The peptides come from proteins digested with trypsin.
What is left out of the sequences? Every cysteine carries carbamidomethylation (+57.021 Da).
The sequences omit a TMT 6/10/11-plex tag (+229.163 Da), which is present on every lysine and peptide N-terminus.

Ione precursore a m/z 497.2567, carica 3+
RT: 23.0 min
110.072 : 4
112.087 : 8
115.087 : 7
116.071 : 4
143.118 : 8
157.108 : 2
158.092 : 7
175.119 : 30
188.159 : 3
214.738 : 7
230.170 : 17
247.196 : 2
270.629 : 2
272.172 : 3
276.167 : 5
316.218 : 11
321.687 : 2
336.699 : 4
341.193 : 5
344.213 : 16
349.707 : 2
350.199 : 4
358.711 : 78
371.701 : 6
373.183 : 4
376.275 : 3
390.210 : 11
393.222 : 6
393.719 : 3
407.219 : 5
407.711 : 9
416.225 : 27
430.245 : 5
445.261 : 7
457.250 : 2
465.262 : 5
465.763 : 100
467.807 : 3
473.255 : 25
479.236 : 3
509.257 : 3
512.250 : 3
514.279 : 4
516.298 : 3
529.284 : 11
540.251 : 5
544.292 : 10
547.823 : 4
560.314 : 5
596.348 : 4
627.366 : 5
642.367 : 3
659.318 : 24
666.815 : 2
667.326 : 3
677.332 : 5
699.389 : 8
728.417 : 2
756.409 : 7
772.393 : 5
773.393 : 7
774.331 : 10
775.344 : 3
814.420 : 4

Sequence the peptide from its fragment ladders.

The precursor, m/z 497.2567 with charge state 3+, has neutral mass 1488.748 Da.

y-ion series, C-terminus onward, starting at 19.018 (water plus a proton):
y1 175.119: +156.101 = R
y2 276.167: +101.048 = T
y3 390.210: +114.043 = N
Last y ion to MH+: 1099.55 = a gap, left open

From the N-terminus, the b series, with one proton (1.007) as its origin:
b1 344.213: +343.206 = N with the terminal +229.16
b2 473.255: +129.042 = E
b3 544.292: +71.037 = A
b4 659.318: +115.026 = D

b 659.318 plus y 390.210 differs from the neutral mass plus two protons by 441.23 = a gap, left open

From these steps alone: NEAD{441.23}NTR.

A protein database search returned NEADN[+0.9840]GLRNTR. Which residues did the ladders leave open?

Gap 441.23 -> N[+0.9840]GLR (441.234)
Whole peptide: calculated 1488.748 Da, measured 1488.748.

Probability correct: 99%
Annotation: 112.087 imm(R-NH3), 157.108 y1-H2O, 158.092 y1-NH3, 175.119 y1, 230.170 cleaved tag, 276.167 y2, 316.218 a1, 321.687 y5-NH3^2+, 344.213 b1, 349.707 y6-H2O^2+, 350.199 y6-NH3^2+, 358.711 y6^2+, 373.183 y3-NH3, 390.210 y3, 407.219 y7-H2O^2+, 407.711 y7-NH3^2+, 416.225 y7^2+, 445.261 a2, 473.255 b2, 509.257 y9^2+, 516.298 a3, 529.284 y4-NH3, 544.292 b3, 642.367 y5-NH3, 659.318 b4, 699.389 y6-NH3, 814.420 y7-NH3